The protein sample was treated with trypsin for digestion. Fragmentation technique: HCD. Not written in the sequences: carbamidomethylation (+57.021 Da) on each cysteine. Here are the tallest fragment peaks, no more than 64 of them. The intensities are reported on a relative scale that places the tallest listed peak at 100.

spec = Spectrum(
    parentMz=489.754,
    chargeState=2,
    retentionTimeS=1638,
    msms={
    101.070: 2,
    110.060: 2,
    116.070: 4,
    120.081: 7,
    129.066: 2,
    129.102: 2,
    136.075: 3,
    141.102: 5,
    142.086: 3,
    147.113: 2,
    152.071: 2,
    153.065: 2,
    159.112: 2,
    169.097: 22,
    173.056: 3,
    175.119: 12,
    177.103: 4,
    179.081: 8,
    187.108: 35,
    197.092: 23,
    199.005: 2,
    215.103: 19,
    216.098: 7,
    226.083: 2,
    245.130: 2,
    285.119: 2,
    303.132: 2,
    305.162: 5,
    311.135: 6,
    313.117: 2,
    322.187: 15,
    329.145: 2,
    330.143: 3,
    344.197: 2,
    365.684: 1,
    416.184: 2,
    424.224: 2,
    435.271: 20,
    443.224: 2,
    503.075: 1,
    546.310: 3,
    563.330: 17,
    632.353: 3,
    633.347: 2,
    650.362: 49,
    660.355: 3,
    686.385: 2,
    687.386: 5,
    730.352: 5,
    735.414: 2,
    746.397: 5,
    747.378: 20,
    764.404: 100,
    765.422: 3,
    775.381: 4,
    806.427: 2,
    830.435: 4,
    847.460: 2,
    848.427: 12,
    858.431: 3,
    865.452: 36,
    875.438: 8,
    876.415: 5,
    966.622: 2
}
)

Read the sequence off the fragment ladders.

For precursor m/z 489.754 and charge 2+: neutral mass 977.493 Da.

y series, C-terminal residue first, counted from water plus a proton (19.018):
y1 175.119: +156.101 = R
y2 322.187: +147.068 = F
y3 435.271: +113.084 = L/I
y4 563.330: +128.059 = Q
y5 650.362: +87.032 = S
y6 764.404: +114.042 = N
y7 865.452: +101.048 = T
What remains between the final y ion and the whole peptide (MH+)? 113.05 = A with the terminal +42.01

In the b series, reading runs from the N-terminus and begins at a proton (1.007):
b2 215.103: +214.096 = a gap (could be D + V, in either order)
b3 329.145: +114.042 = N

The match is the peptide [Acetyl]-ATNSQLFR. Its calculated mass is 977.493 Da. The masses do not tell L from I, so that choice is not read from the ladders.

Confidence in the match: firm, 99%
Interpreted peaks:
* 101.07 = immonium Q
* 120.08 = immonium F
* 175.12 = y_1
* 187.11 = a_2
* 197.09 = b_2-H2O
* 215.10 = b_2
* 216.10 = int(TN)
* 285.12 = int(TNS-H2O)
* 303.13 = int(TNS)
* 305.16 = y_2-NH3
* 311.14 = b_3-H2O
* 322.19 = y_2
* 329.15 = b_3
* 330.14 = int(NSQ)
* 424.22 = y_7-H2O++
* 435.27 = y_3
* 443.22 = int(NSQL)
* 563.33 = y_4
* 632.35 = y_5-H2O
* 650.36 = y_5
* 746.40 = y_6-H2O
* 747.38 = y_6-NH3
* 764.40 = y_6
* 848.43 = y_7-NH3
* 865.45 = y_7